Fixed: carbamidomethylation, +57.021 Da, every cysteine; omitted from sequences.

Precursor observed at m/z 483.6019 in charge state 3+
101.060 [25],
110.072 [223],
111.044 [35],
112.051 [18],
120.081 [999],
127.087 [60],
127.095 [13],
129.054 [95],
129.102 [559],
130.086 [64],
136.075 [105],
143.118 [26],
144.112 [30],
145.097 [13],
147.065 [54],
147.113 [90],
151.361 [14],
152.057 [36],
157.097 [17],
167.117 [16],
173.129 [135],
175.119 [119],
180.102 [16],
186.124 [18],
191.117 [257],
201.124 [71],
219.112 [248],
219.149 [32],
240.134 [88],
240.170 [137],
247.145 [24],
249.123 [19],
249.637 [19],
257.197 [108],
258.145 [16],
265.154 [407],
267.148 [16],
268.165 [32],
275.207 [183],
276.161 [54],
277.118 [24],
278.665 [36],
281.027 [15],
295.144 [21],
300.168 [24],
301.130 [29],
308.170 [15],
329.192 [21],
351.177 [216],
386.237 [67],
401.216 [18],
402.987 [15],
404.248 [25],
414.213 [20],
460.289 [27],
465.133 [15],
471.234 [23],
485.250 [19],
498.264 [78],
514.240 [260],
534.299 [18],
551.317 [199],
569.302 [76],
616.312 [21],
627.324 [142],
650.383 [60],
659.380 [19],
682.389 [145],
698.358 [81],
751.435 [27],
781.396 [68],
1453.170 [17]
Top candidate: [Carbamyl]-GIHYLATVFEKK
P(correct): 99%
Next best: -
Modifications: carbamylation on the N-terminus | Theoretical neutral mass: 1447.7823 Da | Precursor error: +1.0 ppm | Cleavages seen: 9 of 11 | Order not fixed by the main ion series: G1-H3
Annotation: 147.113: y1; 275.207: y2; 404.248: y3; 551.317: y4; 276.161: y4 2+; 650.383: y5; 751.435: y6; 351.177: b3; 514.240: b4; 627.324: b5; 698.358: b6; 129.102: y1-H2O; 130.086: y1-NH3; 257.197: y2-H2O; 386.237: y3-H2O; 781.396: b7-H2O; 186.124: a2; 173.129: internal TV-CO; 201.124: internal TV; 219.149: internal VF-CO; 240.134: internal EK-H2O; 247.145: internal VF; 249.123: internal FE-CO; 258.145: internal EK; 277.118: internal FE; 301.130: internal HY; 414.213: internal IHY; 485.250: internal HYLA; 110.072: immonium H; 120.081: immonium F; 136.075: immonium Y

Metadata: organism=Homo sapiens. Conditions of this sample: material: lung tissue; clinical group: lung squamous cell carcinoma tumor; method: label-free LC-MS/MS, Q Exactive, basic reversed-phase fractionation; fraction: bRPLC fraction 04. Protein digestion was performed with trypsin. Fragment ions were generated by HCD.